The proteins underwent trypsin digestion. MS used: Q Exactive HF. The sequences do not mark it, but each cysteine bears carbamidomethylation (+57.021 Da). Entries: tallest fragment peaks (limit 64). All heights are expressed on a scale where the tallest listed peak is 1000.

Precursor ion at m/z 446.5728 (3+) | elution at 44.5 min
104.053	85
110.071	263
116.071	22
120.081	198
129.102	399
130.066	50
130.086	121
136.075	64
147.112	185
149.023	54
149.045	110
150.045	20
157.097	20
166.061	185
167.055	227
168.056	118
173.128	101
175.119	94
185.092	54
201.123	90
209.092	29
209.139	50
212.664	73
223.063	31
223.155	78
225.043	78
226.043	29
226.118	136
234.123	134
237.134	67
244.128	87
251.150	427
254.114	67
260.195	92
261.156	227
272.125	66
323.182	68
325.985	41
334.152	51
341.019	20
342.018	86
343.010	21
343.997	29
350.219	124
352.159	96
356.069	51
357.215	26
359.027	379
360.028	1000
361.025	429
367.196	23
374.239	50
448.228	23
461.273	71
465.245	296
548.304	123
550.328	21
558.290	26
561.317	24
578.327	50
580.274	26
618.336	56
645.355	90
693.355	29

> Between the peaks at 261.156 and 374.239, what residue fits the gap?
The residue mass of leucine or isoleucine (L/I) is 113.084, which matches the gap of 113.083.

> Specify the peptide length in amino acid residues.
Peptide length = 12 residues.

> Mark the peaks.
147.112 = y1 | 261.156 = y2 | 374.239 = y3 | 461.273 = y4 | 548.304 = y5 | 645.355 = y6 | 323.182 = y6^2+ | 251.150 = b2 | 350.219 = b3 | 465.245 = b4 | 578.327 = b5 | 693.355 = b6 | 129.102 = y1-18 | 130.086 = y1-17 | 244.128 = y2-17 | 357.215 = y3-17 | 223.155 = a2 | 254.114 = int. PSS-18 | 272.125 = int. PSS | 352.159 = int. HVD | 110.071 = imm(H)

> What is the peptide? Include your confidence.
IHVDIDPSSINK - 99%

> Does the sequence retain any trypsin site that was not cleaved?
No.